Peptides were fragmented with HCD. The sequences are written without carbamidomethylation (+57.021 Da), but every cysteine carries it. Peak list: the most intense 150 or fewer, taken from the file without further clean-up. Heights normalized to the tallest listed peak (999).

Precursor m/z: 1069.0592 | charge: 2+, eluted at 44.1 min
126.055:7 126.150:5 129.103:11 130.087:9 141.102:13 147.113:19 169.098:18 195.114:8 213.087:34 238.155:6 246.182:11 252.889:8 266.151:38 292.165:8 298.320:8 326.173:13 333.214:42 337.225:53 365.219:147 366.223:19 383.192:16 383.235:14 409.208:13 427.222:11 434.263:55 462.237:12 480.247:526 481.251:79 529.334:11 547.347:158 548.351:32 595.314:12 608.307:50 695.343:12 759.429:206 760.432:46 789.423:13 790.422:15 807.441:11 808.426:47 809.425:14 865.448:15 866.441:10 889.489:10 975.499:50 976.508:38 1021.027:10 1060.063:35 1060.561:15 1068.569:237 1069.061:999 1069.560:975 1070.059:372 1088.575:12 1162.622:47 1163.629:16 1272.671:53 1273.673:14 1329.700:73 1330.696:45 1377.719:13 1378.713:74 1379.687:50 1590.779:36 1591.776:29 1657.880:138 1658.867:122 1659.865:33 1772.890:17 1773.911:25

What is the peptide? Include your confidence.
PPAVN[Deamidated]GASLGPSISEPDLTSVK (0.99)

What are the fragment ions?
1069.061 (precursor++), 1069.560 (precursor++ isotope), 480.247 (b(5)), 1070.059 (precursor++ 2nd isotope), 759.429 (y(7)), 547.347 (y(5)), 365.219 (b(4)), 1657.880 (y(17)), 481.251 (b(5) isotope), 1329.700 (y(13)), 434.263 (y(4)), 337.225 (a(4)), 1272.671 (y(12)), 608.307 (b(7)), 975.499 (y(9)), 808.426 (b(9)), 1162.622 (b(13)), 760.432 (y(7) isotope), 1330.696 (y(13) isotope), 333.214 (y(3)), 976.508 (y(9) isotope), 266.151 (b(3)), 1590.779 (b(17)), 1060.063 (precursor-H2O++), 213.087 (int(PD)), 548.351 (y(5) isotope), 1591.776 (b(17) isotope), 366.223 (b(4) isotope), 147.113 (y(1)), 169.098 (int(PA)), 1772.890 (y(18)), 1163.629 (b(13) isotope), 383.192 (int(PAVN[Deamidated])), 865.448 (b(10)), 1060.561 (precursor-H2O++ isotope), 790.422 (b(9)-H2O), 809.425 (b(9) isotope), 1273.673 (y(12) isotope), 326.173 (int(PDL)), 141.102 (int(PA-CO)), 1088.575 (y(10)), 695.343 (b(8)), 462.237 (b(5)-H2O), 246.182 (y(2)), 129.103 (y(1)-H2O), 529.334 (y(5)-H2O), 427.222 (int(ISEP)), 130.087 (y(1)-NH3), 195.114 (b(2)), 238.155 (a(3))

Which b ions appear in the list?
b2, b3, b4, b5, b7, b8, b9, b10, b13 and b17.

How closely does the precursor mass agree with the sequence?
Since the calculated m/z is 1069.0548, the error works out to +4.1 ppm.